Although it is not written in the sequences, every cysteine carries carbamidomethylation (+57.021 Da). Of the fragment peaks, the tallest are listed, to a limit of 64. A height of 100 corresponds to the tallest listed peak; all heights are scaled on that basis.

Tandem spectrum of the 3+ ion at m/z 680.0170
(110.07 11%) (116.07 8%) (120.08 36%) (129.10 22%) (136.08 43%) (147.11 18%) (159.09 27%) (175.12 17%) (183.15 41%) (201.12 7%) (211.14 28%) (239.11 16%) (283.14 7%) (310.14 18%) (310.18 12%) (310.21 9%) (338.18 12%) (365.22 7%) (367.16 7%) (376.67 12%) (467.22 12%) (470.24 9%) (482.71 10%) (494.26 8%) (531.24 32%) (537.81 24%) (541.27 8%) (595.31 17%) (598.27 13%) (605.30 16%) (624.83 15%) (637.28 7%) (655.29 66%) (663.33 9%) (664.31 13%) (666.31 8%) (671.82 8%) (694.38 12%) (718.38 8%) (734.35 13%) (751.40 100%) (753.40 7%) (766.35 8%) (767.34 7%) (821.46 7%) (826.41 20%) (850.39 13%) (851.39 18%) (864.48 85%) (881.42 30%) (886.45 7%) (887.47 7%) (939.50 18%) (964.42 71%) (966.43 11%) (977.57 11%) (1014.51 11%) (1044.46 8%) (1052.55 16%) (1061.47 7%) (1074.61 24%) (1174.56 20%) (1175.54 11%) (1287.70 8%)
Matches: {"THVEMGPPDPILGVTEAFK": 0.99}
Calculated mass: 2037.0241 Da
Mass error: +2.5 ppm
Organism: Mus musculus
Termini: one end was not made by the enzyme
Marked peaks:
| m/z | ion |
|---|---|
| 110.07 | immonium H |
| 120.08 | immonium F |
| 129.10 | y1-H2O |
| 147.11 | y1 |
| 183.15 | int. PI-CO |
| 201.12 | int. VT |
| 211.14 | int. PI |
| 239.11 | b2 |
| 310.14 | int. PPD |
| 338.18 | b3 |
| 365.22 | y3 |
| 367.16 | int. GPPD |
| 376.67 | b7++ |
| 467.22 | b4 |
| 482.71 | b9++ |
| 494.26 | y4 |
| 531.24 | b10++ |
| 537.81 | y10++ |
| 595.31 | y5 |
| 598.27 | b5 |
| 637.28 | b6-H2O |
| 655.29 | b6 |
| 694.38 | y6 |
| 751.40 | y7 |
| 864.48 | y8 |
| 964.42 | b9 |
| 977.57 | y9 |
| 1061.47 | b10 |
| 1074.61 | y10 |
| 1174.56 | b11 |

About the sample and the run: The sample was prepared from Mus musculus. Conditions of this sample: material: primary myoblasts; genotype: floxed control (Tnf flox); time: 2 days differentiation; extract: cytoplasmic protein fraction. The digestion used trypsin. Fragmentation by HCD; spectra measured on Orbitrap Exploris 480.